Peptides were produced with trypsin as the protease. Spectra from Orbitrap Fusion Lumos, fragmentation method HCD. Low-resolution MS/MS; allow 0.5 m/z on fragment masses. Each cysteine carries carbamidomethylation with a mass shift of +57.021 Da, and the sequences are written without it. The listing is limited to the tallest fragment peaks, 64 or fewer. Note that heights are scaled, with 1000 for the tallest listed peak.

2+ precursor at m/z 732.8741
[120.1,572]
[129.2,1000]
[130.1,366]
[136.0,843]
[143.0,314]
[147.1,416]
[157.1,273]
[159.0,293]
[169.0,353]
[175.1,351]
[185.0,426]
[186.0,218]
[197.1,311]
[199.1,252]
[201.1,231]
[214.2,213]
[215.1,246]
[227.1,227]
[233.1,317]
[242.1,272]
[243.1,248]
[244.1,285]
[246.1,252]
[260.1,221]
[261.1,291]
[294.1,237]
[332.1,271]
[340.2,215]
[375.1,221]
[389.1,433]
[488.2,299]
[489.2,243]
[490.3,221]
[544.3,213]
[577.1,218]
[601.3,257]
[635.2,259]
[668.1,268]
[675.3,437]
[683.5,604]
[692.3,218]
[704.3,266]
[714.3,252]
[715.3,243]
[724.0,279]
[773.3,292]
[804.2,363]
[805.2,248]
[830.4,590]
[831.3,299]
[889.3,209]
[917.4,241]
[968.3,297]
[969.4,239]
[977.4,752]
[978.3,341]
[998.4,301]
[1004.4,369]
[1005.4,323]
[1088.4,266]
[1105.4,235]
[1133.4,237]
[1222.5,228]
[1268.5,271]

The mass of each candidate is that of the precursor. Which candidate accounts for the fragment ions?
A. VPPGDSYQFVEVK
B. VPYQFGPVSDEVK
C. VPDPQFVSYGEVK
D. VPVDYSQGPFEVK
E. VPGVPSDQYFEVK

Option B: VPYQFGPVSDEVK.

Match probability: 99%
Marked peaks: imm F = 120.1, y1-H2O = 129.2, imm Y = 136.0, y1 = 147.1, a2 = 169.0, b2 = 197.1, y2 = 246.1, a3 = 332.1, y3 = 375.1, b4 = 488.2, y4 = 490.3, y5 = 577.1, b5 = 635.2, b6-NH3 = 675.3, y12^2+ = 683.5, b6 = 692.3, parent-H2O^2+ = 724.0, y7 = 773.3, y8 = 830.4, y8 iso1 = 831.3, y9 = 977.4, y9 iso1 = 978.3, y11 = 1268.5